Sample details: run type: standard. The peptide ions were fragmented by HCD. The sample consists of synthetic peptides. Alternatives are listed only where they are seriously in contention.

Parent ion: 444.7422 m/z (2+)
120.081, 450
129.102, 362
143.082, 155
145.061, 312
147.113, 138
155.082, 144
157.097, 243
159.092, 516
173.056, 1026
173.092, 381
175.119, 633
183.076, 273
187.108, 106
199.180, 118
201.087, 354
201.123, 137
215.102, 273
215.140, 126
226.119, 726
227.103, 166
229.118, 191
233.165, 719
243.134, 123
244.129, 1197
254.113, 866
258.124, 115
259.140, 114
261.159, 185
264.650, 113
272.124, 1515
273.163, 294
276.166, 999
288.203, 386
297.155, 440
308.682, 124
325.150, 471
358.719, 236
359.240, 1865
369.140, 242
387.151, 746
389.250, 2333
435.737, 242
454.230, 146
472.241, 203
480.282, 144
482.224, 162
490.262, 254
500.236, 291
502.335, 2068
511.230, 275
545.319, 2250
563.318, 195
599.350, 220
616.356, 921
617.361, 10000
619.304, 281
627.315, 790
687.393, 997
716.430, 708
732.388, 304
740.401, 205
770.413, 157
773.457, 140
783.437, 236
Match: DGVDLITR (prob. 99%)
Modifications: none
Chemical formula: C37H65N11O14
Calculated mass: 887.4712 Da
Share of listed intensity explained: 63%
Cleavages seen: 7 of 7
Precursor neutral mass: 887.470 Da
Peaks accounted for:
175.119,y1
276.166,y2
389.250,y3
502.335,y4
617.361,y5
716.430,y6
358.719,y6++
773.457,y7
173.056,b2
272.124,b3
387.151,b4
500.236,b5
259.140,y2-NH3
599.350,y5-H2O
254.113,b3-H2O
369.140,b4-H2O
482.224,b5-H2O
145.061,a2
244.129,a3
472.241,a5
435.737,parent-H2O++
129.102,int. GV-CO
157.097,int. GV
187.108,int. VD-CO
201.123,int. DL-CO
215.102,int. VD
215.140,int. IT
229.118,int. DL
Probable co-eluting peptide: EAAAWALR, 2+, precursor 444.24. Ions: b2 201.087, y2 288.203, y3 359.240, y4 545.319, y5 616.356, y6 687.393